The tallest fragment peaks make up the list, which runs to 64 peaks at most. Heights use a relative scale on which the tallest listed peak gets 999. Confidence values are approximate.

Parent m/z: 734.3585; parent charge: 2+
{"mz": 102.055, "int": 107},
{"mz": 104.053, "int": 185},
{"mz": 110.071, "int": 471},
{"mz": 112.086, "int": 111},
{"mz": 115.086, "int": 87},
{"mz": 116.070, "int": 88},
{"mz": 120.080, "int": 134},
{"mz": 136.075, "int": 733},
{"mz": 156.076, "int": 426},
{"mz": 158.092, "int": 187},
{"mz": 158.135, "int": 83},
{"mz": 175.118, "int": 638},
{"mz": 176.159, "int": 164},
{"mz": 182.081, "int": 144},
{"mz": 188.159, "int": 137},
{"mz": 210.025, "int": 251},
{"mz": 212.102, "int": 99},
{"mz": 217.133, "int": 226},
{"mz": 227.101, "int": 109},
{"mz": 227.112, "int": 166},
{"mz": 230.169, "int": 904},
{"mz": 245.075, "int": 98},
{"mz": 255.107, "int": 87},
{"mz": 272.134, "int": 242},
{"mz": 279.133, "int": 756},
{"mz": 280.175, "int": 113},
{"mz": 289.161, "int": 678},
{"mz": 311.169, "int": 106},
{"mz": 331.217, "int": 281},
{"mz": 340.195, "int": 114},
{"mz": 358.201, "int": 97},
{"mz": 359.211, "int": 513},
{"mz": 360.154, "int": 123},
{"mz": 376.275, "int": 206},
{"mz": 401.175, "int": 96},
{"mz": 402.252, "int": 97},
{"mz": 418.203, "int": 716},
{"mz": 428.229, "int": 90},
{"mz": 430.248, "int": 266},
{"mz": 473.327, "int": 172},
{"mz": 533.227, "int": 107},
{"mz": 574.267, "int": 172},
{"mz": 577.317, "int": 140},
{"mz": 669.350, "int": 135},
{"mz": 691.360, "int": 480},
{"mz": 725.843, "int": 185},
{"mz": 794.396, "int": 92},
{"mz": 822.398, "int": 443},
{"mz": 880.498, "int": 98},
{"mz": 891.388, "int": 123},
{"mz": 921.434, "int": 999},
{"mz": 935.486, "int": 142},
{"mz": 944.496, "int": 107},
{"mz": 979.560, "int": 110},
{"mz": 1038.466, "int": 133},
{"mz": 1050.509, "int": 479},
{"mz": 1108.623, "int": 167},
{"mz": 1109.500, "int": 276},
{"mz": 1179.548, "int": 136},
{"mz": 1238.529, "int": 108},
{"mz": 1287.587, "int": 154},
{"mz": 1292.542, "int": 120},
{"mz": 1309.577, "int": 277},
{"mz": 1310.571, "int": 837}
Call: (+229.16)-EAFNMIDQ(+0.98)NR
ID confidence: 99%
Also possible: none found
Calculated mass: 1466.7027 Da | Intensity explained: 48% | Bonds covered: 9 of 9 | Observed mass: 1466.702 Da
Marked peaks: 230.169 [tag ion]; 418.203 [y3]; 289.161 [y2]; 175.118 [y1]; 359.211 [b1]; 691.360 [b4]; 1050.509 [b7]; 822.398 [b5]; 331.217 [a1]; 1109.500 [y9]; 430.248 [b2]; 272.134 [y2-NH3]; 158.092 [y1-NH3]; 725.843 [p-NH3++]; 104.053 [M immonium]; 935.486 [b6]; 577.317 [b3]; 1179.548 [b8]; 120.080 [F immonium]; 1038.466 [y8]; 891.388 [y7]; 112.086 [R-NH3 immonium]; 533.227 [y4]; 102.055 [E immonium]; 245.075 [int(DQ(+0.98))]; 402.252 [a2]; 401.175 [y3-NH3]

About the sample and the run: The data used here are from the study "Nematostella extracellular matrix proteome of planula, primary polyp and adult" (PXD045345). In terms of species, the sample is from Nematostella vectensis. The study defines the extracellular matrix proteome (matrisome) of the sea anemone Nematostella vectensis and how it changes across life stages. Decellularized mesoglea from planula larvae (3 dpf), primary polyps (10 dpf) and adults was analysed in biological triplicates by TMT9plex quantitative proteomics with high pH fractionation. Conditions of this sample: material: decellularized mesoglea (extracellular matrix). For digestion, trypsin was used. The data come from Q Exactive.